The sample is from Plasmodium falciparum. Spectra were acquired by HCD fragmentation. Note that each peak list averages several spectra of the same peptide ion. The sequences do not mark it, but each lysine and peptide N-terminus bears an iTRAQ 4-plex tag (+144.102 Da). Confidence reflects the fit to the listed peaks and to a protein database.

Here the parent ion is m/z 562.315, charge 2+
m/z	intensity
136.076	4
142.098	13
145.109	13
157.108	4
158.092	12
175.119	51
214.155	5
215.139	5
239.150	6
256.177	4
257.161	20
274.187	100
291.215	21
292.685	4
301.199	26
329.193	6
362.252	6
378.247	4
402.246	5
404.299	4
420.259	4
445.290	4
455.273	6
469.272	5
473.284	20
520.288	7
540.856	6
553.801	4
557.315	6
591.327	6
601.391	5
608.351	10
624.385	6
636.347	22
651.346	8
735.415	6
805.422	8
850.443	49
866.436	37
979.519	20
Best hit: ISQYVDVR (99%)
Chemical formula: C47[13C]3H82N13[15N]O15
Share of listed intensity explained: 68%
Bonds covered: 6 of 7
Identified fragments:
136.08: immonium Y
145.11: tag ion
157.11: y1-H2O
158.09: y1-NH3
175.12: y1
256.18: y2-H2O
257.16: y2-NH3
274.19: y2
445.29: a3
455.27: b3-H2O
473.28: b3
553.80: precursor-NH3++
608.35: a4
636.35: b4
651.35: y5
735.42: b5
850.44: b6
866.44: y7